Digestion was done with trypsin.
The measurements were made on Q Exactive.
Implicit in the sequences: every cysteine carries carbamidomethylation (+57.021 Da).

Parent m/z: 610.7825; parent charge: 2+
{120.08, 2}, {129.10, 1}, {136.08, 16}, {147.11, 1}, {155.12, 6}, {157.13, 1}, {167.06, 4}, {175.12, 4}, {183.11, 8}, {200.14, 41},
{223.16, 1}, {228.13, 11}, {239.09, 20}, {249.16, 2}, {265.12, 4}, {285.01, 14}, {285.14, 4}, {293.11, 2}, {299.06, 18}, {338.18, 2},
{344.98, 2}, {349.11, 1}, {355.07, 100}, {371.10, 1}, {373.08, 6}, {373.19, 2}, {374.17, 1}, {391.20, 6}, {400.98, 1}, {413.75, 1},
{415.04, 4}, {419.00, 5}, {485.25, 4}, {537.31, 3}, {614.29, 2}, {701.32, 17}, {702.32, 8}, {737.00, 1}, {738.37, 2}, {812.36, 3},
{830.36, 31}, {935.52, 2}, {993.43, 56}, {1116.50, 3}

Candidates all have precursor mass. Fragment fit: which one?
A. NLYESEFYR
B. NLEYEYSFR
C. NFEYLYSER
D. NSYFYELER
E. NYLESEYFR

A - NLYESEFYR. Count of matched b and y ions: 9 for A, 5 for B, 3 for C, 1 for D and 6 for E.

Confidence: high
Annotated peaks:
175.12  y1
338.18  y2
485.25  y3
614.29  y4
701.32  y5
830.36  y6
993.43  y7
228.13  b2
391.20  b3
812.36  y6-H2O
373.19  b3-H2O
374.17  b3-NH3
200.14  a2
265.12  int. YE-CO
293.11  int. YE
120.08  imm F
136.08  imm Y